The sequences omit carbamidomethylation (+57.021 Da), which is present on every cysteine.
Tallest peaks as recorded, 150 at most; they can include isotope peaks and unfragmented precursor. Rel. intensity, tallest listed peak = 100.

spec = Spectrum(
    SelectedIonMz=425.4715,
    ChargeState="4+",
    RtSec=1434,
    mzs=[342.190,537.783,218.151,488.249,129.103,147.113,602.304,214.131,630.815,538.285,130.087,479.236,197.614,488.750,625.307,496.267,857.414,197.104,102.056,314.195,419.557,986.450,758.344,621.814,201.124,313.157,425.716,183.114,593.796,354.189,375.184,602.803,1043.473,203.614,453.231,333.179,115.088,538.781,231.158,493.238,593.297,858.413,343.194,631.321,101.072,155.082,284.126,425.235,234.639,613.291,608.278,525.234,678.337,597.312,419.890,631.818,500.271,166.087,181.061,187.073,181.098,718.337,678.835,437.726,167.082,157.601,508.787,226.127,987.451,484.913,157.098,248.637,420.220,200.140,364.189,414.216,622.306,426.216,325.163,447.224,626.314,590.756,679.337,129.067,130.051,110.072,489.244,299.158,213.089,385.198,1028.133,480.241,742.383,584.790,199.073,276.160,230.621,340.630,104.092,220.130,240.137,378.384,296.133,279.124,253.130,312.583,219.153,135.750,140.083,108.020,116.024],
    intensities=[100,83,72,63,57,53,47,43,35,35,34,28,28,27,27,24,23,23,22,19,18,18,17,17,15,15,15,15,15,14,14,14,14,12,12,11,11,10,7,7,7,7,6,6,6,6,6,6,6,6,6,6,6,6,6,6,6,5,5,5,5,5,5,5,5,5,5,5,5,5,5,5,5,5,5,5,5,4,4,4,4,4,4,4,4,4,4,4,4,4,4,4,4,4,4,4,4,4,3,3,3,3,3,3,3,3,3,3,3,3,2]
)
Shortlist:
1. GRQPGEVTREQQDAK [0.99]
Molecular formula: C68H115N25O26 | Matched intensity: 71%
Assignments: 101.072 [imm Q], 102.056 [imm E], 129.103 [y1-H2O], 130.087 [y1-NH3], 147.113 [y1], 155.082 [int(PG)], 187.073 [int(GE)], 197.104 [b2-NH3], 200.140 [y2-H2O], 201.124 [y2-NH3], 214.131 [b2], 218.151 [y2], 219.153 [y2 isotope], 248.637 [b5 2+], 284.126 [int(PGE)], 313.157 [b6 2+], 314.195 [a3], 325.163 [b3-NH3], 333.179 [y3], 342.190 [b3], 343.194 [b3 isotope], 437.726 [y7 2+], 453.231 [y12 3+], 479.236 [b5-NH3], 480.241 [b5-NH3 isotope], 488.249 [y8 2+], 488.750 [y8 2+ isotope], 496.267 [b5], 537.783 [y9 2+], 538.285 [y9 2+ isotope], 593.297 [y10-H2O 2+], 593.796 [y10-NH3 2+], 597.312 [a6], 602.304 [y10 2+], 602.803 [y10 2+ isotope], 608.278 [b6-NH3], 621.814 [y11-H2O 2+], 622.306 [y11-NH3 2+], 625.307 [b6], 626.314 [b6 isotope], 630.815 [y11 2+], 631.321 [y11 2+ isotope], 631.818 [y11 2+ 2nd isotope], 718.337 [y6], 857.414 [y7-NH3], 858.413 [y7-NH3 isotope]

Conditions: This one is from Homo sapiens. Sample details: method: Q Exactive, LC-MS/MS. The sample was digested using trypsin. The data were collected using HCD fragmentation.